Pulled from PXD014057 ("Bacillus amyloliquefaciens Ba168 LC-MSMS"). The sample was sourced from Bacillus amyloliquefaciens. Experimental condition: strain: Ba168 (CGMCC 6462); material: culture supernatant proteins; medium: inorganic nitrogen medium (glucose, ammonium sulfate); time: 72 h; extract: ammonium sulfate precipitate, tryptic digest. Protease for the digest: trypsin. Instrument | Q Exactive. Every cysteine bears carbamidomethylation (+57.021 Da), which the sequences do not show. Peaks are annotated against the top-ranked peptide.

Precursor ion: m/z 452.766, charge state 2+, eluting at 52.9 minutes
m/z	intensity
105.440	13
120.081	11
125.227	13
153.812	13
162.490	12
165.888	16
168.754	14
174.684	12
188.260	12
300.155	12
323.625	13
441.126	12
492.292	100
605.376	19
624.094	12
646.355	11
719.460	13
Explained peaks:
y4	492.292
y5	605.376
b3	300.155
immonium F	120.081
Peptide call: ADLIFVAR
Match confidence: 90%
Modifications: none
Calculated mass: 903.5178 Da
Intensity explained: 46%
Bond coverage: 2 of 7
Source protein: NADPH dehydrogenase (namA, A0AAP3YCL0)
Observed mass: 903.517 Da
Residues whose order the peaks leave open: A1-L3, F5-R8